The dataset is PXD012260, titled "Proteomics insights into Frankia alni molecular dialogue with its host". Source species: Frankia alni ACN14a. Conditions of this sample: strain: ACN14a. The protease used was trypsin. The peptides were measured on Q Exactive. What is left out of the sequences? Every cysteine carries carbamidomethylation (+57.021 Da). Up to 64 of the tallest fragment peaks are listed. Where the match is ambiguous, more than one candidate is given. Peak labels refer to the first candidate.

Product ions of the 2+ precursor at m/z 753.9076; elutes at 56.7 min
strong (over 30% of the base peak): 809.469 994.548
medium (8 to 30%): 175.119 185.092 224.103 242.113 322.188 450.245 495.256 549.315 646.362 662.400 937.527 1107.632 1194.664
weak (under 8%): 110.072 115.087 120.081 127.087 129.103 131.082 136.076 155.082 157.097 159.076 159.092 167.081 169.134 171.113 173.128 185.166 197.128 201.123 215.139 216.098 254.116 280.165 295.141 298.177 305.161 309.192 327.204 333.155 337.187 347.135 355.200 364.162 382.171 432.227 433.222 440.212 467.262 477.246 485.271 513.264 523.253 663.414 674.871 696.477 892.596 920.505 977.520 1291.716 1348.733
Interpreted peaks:
ion	m/z
Imm-F	120.081
int(GP-CO)	127.087
a2	131.082
int(GP)	155.082
int(PS-CO)	157.097
b2	159.076
int(PS-H2O)	167.081
int(LG)	171.113
int(SL-CO)	173.128
y1	175.119
int(PS)	185.092
int(SL)	201.123
b3	216.098
int(GPS-H2O)	224.103
int(GPS)	242.113
int(PSL-H2O)	280.165
b4-H2O	295.141
int(PSL)	298.177
y2-NH3	305.161
y2	322.188
int(GQF)	333.155
int(GPSL)	355.200
b5-H2O	382.171
y3-NH3	433.222
y3	450.245
a6	485.271
b6-H2O	495.256
b6	513.264
y4	549.315
y11++	646.362
y5	662.400
y12++	674.871
y6	809.469
y7-NH3	920.505
y7	937.527
y8-NH3	977.520
y8	994.548
y9	1107.632
y10	1194.664
y11	1291.716
y12	1348.733
Interpretation: SAGPSLGQFIVQFR, 99%
Molecular formula: C69H107N19O19
Calculated monoisotopic mass: 1505.7991 Da
Precursor error: +1.1 ppm
Matched intensity: 83%
Cleavages seen: 12 of 13
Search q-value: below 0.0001
Source protein: Uncharacterized protein (FRAAL4296, Q0RHT5)
Observed mass: 1505.801 Da
Order taken from the database: S1-A2